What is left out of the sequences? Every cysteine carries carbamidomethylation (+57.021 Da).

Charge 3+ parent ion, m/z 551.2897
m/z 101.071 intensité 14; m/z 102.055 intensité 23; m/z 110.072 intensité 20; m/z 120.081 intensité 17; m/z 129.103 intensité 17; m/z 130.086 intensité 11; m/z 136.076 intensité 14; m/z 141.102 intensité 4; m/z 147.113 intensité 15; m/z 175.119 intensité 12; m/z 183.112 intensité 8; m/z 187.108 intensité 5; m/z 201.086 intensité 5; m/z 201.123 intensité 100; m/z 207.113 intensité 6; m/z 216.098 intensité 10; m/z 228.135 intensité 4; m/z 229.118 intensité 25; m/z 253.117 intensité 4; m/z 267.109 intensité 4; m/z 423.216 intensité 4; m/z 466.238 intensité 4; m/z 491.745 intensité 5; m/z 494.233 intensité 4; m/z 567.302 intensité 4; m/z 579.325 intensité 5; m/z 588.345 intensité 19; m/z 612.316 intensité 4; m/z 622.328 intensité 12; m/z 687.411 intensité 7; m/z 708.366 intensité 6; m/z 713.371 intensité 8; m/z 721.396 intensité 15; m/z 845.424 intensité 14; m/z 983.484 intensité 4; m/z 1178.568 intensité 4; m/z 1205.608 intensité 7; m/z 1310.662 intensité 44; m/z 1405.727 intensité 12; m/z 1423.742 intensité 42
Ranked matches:
* DLLSQLHHFNSNVK, 99%
Formula: C73H114N22O22
Backbone bonds with an ion: 8 of 13
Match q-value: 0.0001
Protein: Testis-expressed protein 10 homolog (tex10, Q803M3)
Residues: 61-74
Observed mass: 1650.847 Da
Order not shown by the fragments: D1-L2, Q5-L6, F9-N10, S11-V13
Fragment annotation: Q immonium at 101.071, H immonium at 110.072, F immonium at 120.081, y1-H2O at 129.103, y1-NH3 at 130.086, y1 at 147.113, a2 at 201.123, int SQ at 216.098, b2 at 229.118, y7 2+ at 423.216, int SQLH at 466.238, y8 2+ at 491.745, y10 2+ at 612.316, y6 at 708.366, y7 at 845.424, b10 at 1205.608, y11 at 1310.662, y12-H2O at 1405.727, y12 at 1423.742

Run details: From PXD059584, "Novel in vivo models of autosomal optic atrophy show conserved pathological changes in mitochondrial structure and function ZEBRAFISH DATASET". Origin (species): Danio rerio. Conditions of this sample: material: larval heads. Digestion enzyme: trypsin. What were the spectra measured on? Q Exactive. Charge deconvolution was applied to those fragments whose charge was readable.